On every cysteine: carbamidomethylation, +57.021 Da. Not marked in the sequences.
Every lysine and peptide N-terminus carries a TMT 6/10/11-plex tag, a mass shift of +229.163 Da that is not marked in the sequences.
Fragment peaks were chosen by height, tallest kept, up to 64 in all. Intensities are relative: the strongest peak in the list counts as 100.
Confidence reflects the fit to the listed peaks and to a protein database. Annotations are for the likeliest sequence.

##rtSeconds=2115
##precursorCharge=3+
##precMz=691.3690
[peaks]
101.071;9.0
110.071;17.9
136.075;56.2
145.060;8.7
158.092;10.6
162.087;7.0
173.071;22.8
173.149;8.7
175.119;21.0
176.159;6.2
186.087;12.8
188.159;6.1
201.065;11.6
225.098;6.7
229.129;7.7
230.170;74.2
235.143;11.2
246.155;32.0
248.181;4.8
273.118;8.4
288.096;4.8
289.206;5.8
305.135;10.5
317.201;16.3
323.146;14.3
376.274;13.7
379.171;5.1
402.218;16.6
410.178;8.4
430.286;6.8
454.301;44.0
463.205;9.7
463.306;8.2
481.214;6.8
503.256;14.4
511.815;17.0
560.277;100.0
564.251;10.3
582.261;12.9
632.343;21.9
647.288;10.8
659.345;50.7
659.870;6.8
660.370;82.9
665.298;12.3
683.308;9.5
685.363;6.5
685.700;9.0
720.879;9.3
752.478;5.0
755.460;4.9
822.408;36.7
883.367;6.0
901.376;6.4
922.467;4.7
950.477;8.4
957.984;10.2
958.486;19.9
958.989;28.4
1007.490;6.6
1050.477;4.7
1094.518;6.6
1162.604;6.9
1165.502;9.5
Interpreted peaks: cleaved tag = 230.170, a1 = 289.206, b1 = 317.201, y1 = 376.274, b2 = 430.286, y4 2+ = 454.301, y2 = 463.306, y5 2+ = 511.815, b4 = 632.343, precursor-H2O 3+ = 685.363, precursor-H2O 3+ isotope = 685.700, y9 2+ = 720.879, b8 = 1050.477, b9 = 1165.502
Likeliest peptide: SLSDSESDDSKSK
Probability correct: 0.99
Runners-up: -
Monoisotopic mass: 2071.0889 Da | Error: -1.8 ppm | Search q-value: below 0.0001 | Observed mass: 2071.085 Da | Stretches of unproven order: S3-D4, S5-D8, S10-K11

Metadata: organism=Mus musculus. The sample: material: CD4+ T cell blasts; extract: streptavidin affinity purification; mixed: p110δ-AviTag vs control pull-down, unstimulated vs TCR-stimulated. The sample was digested using trypsin. Data were collected with HCD fragmentation on Q Exactive Plus.